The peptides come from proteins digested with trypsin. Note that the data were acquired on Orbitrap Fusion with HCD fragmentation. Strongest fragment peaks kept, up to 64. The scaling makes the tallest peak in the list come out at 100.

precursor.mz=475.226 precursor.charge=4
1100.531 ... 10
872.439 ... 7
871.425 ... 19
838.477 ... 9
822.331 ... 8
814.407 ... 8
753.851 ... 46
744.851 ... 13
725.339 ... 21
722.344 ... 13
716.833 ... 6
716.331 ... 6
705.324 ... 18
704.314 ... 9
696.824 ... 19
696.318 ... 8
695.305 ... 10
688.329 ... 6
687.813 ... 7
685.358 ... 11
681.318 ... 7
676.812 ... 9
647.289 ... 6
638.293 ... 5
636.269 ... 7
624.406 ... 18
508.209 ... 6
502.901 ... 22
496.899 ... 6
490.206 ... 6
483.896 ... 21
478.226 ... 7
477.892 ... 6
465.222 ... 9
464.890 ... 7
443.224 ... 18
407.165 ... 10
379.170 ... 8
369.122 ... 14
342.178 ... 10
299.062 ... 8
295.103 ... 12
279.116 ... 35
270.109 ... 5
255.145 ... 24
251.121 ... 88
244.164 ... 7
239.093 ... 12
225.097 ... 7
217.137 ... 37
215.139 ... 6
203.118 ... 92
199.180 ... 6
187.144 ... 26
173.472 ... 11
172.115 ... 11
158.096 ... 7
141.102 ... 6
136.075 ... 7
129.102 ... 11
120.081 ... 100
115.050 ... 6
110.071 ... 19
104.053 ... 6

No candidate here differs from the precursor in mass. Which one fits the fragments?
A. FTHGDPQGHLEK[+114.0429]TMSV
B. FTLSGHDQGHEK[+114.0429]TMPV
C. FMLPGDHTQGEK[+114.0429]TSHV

FMLPGDHTQGEK[+114.0429]TSHV, labeled C.

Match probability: 0.99
Peak identities: y2 = 255.15; y3 = 342.18; y4 = 443.22; y5 = 685.36; y6 = 814.41; y7 = 871.43; y9 = 1100.53; y11^2 = 676.81; y12^2 = 705.32; y13^2 = 753.85; y13^3 = 502.90; b2 = 279.12; y12-H2O^2 = 696.32; y13-H2O^2 = 744.85; a2 = 251.12; internal-SH = 225.10; internal-PGD = 270.11; internal-PGDH = 407.17; internal-PGDHTQ = 636.27; M immonium = 104.05; H immonium = 110.07; F immonium = 120.08